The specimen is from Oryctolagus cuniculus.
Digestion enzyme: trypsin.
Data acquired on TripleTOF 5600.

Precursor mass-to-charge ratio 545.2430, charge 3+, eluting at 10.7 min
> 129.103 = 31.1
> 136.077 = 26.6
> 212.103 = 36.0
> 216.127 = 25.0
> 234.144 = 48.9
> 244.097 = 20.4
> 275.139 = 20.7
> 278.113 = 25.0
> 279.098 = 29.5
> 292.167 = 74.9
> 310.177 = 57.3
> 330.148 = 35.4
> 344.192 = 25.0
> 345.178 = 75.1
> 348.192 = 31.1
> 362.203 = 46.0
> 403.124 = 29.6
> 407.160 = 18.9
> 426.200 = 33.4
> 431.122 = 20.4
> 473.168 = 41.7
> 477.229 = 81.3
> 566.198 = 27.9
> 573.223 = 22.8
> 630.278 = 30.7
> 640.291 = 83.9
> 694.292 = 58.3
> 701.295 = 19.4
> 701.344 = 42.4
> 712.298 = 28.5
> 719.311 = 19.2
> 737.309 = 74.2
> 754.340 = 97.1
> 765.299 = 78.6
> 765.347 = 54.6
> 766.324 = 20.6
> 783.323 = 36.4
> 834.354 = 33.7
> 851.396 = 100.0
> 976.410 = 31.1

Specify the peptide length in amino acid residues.
It contains 14 residues.

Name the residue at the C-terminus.
K, lysine.

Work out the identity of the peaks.
- 129.103: y1-18
- 136.077: imm. Y
- 212.103: int(PN)
- 234.144: y2
- 275.139: b2-17
- 278.113: int(NY)
- 279.098: int(YD)
- 292.167: b2
- 344.192: y3-18
- 345.178: y3-17
- 362.203: y3
- 426.200: y7^2
- 477.229: y4
- 640.291: y5
- 694.292: b6-18
- 712.298: b6
- 737.309: y6-17
- 754.340: y6
- 783.323: b7
- 834.354: y7-17
- 851.396: y7
- 976.410: b9-18

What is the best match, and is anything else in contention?
KYTM[Oxidation]GDAPNYDQSK 99%

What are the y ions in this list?
y2, y3, y4, y5, y6 and y7.